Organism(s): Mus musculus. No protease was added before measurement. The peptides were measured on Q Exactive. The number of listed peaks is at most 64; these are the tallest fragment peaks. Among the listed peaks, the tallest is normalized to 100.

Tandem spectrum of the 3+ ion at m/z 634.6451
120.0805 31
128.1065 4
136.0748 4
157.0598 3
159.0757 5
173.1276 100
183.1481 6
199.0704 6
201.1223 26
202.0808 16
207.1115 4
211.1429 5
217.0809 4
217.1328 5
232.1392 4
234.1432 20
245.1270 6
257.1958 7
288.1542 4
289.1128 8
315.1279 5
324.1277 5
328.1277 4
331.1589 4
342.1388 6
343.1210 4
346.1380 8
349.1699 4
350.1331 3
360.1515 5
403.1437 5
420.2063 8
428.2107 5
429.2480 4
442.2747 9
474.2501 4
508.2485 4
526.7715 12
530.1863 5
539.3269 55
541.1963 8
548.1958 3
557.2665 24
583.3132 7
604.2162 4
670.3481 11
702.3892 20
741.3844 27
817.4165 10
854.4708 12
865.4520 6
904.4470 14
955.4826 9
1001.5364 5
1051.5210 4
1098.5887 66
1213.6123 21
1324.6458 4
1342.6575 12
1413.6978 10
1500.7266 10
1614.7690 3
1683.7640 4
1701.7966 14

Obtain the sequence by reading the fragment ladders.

Precursor (3+) at m/z 634.6451: neutral mass 1900.913 Da.

y ions: C-terminus first, starting mass water plus a proton (19.018):
y2 234.1432: +215.1254 = tentatively K + S, order unknown
y3 349.1699: +115.0267 = D
y4 420.2063: +71.0364 = A
y5 557.2665: +137.0602 = H
y6 670.3481: +113.0816 = L/I
y7 741.3844: +71.0363 = A
y8 854.4708: +113.0864 = L/I
y9 1001.5364: +147.0656 = F
y10 1098.5887: +97.0523 = P
y11 1213.6123: +115.0236 = D
y12 1342.6575: +129.0452 = E
y13 1413.6978: +71.0403 = A
y14 1500.7266: +87.0288 = S
y15 1614.7690: +114.0424 = N
y16 1701.7966: +87.0276 = S
Subtracting the last y ion from MH+: 200.12 = tentatively L/I + S, or T + V, order unknown

The b series is read from the N-terminus and starts from a proton (1.007):
b2 201.1223: +200.1150 = tentatively L/I + S, or T + V, order unknown
b3 288.1542: +87.0319 = S

Together the steps give [200.1150 Da]SNSAEDPFLALHAD[215.1254 Da], with each open stretch written as its mass. Leu and Ile weigh the same, so both are written L.

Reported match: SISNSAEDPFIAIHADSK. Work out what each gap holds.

200.1150 Da is SI, whose residues add up to 200.116.
215.1254 Da is SK, whose residues add up to 215.127.
Total: 1900.917 Da calculated, 1900.913 Da from the precursor.

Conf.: 99%
Peak identities:
120.0805,immonium F
159.0757,int SA
173.1276,a2
201.1223,b2
202.0808,int SN
217.1328,int PF-CO
234.1432,y2
245.1270,int PF
288.1542,b3
289.1128,int SNS
324.1277,int HAD
331.1589,y3-H2O
349.1699,y3
360.1515,int DPF
403.1437,int SAED
420.2063,y4
429.2480,int PFIA
557.2665,y5
670.3481,y6
741.3844,y7
854.4708,y8
1001.5364,y9
1098.5887,y10
1213.6123,y11
1324.6458,y12-H2O
1342.6575,y12
1413.6978,y13
1500.7266,y14
1614.7690,y15
1701.7966,y16